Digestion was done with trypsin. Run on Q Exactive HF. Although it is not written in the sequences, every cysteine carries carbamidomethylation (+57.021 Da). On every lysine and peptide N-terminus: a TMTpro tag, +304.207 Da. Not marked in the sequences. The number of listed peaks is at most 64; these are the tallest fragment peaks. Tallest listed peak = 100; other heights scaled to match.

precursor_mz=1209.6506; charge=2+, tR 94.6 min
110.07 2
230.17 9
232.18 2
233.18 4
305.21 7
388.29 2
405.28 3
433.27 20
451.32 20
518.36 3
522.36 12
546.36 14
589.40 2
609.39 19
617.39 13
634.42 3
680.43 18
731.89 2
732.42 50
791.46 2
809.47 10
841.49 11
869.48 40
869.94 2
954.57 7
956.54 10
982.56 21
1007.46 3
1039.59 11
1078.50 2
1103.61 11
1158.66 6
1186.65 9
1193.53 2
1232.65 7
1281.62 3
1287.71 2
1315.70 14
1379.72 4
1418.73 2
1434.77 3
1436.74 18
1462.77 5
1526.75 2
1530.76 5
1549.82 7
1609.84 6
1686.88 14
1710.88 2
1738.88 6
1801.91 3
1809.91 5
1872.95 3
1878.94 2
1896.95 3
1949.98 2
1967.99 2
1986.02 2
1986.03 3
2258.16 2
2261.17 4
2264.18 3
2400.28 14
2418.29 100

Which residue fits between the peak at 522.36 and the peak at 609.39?
Observed difference: 87.03. Matching residue: serine (S). Residue mass: 87.03.

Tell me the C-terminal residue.
K (lysine).

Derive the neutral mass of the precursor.
Result 2417.287 Da; calc: (m/z − 1.00728) × 2.

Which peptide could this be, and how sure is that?
QLADHLGFEFFEASAK
Match confidence: 99%

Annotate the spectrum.
110.07 = imm(H) | 305.21 = tag ion | 405.28 = a1 | 433.27 = b1 | 451.32 = y1 | 518.36 = a2 | 522.36 = y2 | 546.36 = b2 | 589.40 = a3 | 609.39 = y3 | 617.39 = b3 | 680.43 = y4 | 731.89 = b10^2 | 732.42 = b4 | 791.46 = y5-H2O | 809.47 = y5 | 841.49 = a5 | 869.48 = b5 | 869.94 = b12^2 | 954.57 = a6 | 956.54 = y6 | 982.56 = b6 | 1039.59 = b7 | 1103.61 = y7 | 1158.66 = a8 | 1186.65 = b8 | 1232.65 = y8 | 1287.71 = a9 | 1315.70 = b9 | 1379.72 = y9 | 1418.73 = y10-H2O | 1434.77 = a10 | 1436.74 = y10 | 1462.77 = b10 | 1549.82 = y11 | 1609.84 = b11 | 1686.88 = y12 | 1710.88 = a12 | 1738.88 = b12 | 1801.91 = y13 | 1809.91 = b13 | 1872.95 = y14 | 1878.94 = b14-H2O | 1896.95 = b14 | 1949.98 = b15-H2O | 1967.99 = b15 | 1986.03 = y15 | 2418.29 = prec

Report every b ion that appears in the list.
b1, b2, b3, b4, b5, b6, b7, b8, b9, b10, b11, b12, b13, b14 and b15.

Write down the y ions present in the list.
y1, y2, y3, y4, y5, y6, y7, y8, y9, y10, y11, y12, y13, y14 and y15.

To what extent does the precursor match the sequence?
The theoretical m/z is 1209.6511, which gives an error of -0.4 ppm.